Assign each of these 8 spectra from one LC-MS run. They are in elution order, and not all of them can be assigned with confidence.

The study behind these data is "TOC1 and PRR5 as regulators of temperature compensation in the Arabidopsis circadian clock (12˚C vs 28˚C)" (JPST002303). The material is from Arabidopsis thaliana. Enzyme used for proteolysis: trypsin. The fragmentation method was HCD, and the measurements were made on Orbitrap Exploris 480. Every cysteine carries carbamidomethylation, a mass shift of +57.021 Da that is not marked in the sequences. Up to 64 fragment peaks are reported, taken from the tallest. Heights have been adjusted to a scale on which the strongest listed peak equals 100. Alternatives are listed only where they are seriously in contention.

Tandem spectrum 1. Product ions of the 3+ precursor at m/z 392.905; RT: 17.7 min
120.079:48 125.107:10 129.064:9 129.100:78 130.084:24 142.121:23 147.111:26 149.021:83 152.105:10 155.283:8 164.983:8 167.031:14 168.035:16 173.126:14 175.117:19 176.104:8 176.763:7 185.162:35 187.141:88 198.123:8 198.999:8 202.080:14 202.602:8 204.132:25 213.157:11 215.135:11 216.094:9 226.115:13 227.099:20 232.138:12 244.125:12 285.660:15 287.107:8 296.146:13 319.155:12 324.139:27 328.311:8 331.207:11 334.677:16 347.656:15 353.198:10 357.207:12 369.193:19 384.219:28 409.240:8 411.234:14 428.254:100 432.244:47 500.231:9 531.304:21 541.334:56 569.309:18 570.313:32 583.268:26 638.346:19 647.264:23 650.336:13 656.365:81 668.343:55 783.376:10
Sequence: unassigned

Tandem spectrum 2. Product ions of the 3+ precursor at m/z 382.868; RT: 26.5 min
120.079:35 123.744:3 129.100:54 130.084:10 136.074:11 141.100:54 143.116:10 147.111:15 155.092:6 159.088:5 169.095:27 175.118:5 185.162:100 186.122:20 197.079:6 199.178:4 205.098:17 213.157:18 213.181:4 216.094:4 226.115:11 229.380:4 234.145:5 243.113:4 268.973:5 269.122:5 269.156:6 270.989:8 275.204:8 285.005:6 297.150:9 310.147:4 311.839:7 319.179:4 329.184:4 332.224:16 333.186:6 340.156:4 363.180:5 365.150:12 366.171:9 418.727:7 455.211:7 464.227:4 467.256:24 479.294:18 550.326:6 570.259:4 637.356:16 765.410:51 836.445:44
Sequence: no reliable match

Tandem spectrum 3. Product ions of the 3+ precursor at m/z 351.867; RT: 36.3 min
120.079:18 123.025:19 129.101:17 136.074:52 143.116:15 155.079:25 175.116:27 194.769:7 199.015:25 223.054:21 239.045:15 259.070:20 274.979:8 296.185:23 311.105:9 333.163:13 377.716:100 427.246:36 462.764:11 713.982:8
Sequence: no confident match

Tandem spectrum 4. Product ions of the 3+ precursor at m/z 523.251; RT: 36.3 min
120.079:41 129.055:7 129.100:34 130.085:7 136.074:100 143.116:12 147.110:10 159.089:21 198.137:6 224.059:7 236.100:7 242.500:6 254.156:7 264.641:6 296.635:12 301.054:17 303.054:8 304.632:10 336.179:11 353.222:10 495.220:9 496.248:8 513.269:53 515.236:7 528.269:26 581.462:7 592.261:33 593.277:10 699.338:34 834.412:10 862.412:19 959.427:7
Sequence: no confident match

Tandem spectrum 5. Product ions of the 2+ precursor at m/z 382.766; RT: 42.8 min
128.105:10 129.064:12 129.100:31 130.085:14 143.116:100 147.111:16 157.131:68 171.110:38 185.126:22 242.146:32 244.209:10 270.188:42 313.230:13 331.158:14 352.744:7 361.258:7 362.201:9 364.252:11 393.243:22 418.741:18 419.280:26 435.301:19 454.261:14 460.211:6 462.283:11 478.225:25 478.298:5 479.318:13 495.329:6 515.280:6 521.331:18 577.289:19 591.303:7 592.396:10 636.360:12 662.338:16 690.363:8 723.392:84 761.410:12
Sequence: not identified

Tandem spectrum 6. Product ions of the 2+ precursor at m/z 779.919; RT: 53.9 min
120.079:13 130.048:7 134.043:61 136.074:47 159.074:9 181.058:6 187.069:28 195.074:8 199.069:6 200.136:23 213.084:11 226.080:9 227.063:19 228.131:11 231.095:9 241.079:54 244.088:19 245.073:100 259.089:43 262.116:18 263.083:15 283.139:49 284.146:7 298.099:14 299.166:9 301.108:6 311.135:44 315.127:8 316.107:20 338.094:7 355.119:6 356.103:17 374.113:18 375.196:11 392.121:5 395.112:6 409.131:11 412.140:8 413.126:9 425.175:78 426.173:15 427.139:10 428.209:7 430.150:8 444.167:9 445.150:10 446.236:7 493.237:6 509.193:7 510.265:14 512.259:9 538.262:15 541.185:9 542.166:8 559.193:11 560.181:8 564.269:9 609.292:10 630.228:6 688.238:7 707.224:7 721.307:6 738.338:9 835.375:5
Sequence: no reliable match

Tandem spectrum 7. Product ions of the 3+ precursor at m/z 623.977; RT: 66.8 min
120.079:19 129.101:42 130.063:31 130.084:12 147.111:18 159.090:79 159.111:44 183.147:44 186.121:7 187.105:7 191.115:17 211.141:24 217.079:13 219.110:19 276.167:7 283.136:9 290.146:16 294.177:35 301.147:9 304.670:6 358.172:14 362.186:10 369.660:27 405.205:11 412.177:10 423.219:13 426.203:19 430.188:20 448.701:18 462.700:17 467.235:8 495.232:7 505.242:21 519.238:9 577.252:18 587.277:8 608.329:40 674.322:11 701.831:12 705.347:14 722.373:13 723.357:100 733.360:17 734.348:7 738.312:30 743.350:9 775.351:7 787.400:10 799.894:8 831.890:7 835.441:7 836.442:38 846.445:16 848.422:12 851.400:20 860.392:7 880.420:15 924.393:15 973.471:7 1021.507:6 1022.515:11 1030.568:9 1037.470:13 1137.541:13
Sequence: AGLYEKADSALKSMEEK
Certainty: 0.45
Explained peaks: 147.11 y1+ +K; 1022.52 y9+; 1137.54 y10+ +D; 405.21 b4+; 848.42 b8+; 733.36 b14++; 129.10 y1-H2O+; 130.08 y1-NH3+; 734.35 y6-NH3+; 846.45 y7-H2O+; 495.23 b10-NH3++

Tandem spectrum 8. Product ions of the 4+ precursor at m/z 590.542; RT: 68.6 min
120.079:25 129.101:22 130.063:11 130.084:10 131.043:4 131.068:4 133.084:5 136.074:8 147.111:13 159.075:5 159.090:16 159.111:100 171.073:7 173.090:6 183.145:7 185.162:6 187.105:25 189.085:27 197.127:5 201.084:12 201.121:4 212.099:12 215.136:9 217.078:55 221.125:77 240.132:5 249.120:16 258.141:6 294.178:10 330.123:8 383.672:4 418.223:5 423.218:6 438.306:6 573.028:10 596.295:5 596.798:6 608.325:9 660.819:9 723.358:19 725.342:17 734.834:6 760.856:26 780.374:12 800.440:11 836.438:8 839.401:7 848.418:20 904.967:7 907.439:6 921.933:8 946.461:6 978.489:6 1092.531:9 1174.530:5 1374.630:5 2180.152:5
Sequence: no reliable match